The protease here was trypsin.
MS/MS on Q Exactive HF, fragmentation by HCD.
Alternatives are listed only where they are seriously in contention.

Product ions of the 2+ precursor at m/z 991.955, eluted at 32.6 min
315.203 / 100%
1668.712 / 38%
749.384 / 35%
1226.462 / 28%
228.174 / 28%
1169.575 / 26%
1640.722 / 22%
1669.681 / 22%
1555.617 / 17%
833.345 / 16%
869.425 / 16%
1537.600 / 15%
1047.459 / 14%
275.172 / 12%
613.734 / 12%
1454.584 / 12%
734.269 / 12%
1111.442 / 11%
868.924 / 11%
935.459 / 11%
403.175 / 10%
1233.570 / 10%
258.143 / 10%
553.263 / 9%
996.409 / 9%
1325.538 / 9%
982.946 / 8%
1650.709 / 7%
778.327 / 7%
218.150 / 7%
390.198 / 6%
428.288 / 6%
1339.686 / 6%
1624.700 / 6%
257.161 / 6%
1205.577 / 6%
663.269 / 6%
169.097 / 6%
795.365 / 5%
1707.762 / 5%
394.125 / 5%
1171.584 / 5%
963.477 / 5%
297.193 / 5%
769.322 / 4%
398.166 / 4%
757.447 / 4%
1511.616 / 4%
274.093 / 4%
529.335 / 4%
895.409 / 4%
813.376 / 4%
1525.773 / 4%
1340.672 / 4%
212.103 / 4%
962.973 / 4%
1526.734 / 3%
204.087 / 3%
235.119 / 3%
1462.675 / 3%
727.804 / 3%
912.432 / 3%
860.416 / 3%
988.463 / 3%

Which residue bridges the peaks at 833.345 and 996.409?
The interval measures 163.064 and matches tyrosine (Y), residue mass 163.063.

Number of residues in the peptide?
Residues: 17.

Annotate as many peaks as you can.
- 218.150: y_2
- 315.203: y_3
- 428.288: y_4
- 529.335: y_5
- 757.447: y_7
- 403.175: b_3
- 734.269: b_6
- 833.345: b_7
- 996.409: b_8
- 1111.442: b_9
- 1226.462: b_10
- 613.734: b_10++
- 1325.538: b_11
- 663.269: b_11++
- 1454.584: b_12
- 1555.617: b_13
- 1668.712: b_14
- 297.193: y_3-H2O
- 1537.600: b_13-H2O
- 1650.709: b_14-H2O
- 1640.722: a_14
- 982.946: precursor-H2O++
- 169.097: internal PA
- 394.125: internal YDD

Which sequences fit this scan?
RMDSEDVYDDVETIPAK, confident

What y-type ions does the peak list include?
y2, y3, y4, y5 and y7.

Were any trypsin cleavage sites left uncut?
1 altogether: after R1.